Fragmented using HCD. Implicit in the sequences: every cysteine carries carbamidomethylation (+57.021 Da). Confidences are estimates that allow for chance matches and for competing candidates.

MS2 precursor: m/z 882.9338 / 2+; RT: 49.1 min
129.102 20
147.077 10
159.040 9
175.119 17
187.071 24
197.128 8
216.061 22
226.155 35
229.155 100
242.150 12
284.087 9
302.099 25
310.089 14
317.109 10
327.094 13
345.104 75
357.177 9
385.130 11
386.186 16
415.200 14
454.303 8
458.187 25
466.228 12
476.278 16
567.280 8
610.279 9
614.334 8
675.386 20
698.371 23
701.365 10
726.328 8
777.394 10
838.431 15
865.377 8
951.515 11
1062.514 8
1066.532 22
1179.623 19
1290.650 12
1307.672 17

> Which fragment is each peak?
229.16 y2, 454.30 y4, 614.33 y5, 701.37 y6, 838.43 y7, 951.52 y8, 1066.53 y9, 1179.62 y10, 1307.67 y11, 159.04 b1, 216.06 b2, 345.10 b3, 458.19 b4, 1290.65 y11-NH3, 327.09 b3-H2O, 317.11 a3, 187.07 int. GE, 226.16 int. PK, 242.15 int. IQ, 357.18 int. QLD, 385.13 int. HSC, 386.19 int. CPK

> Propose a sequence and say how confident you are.
[Carbamyl]-DGEIQLDLHSCPKPI
P(correct): 99%

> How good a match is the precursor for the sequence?
The m/z should be 882.9329 in theory, so the error is +1.0 ppm.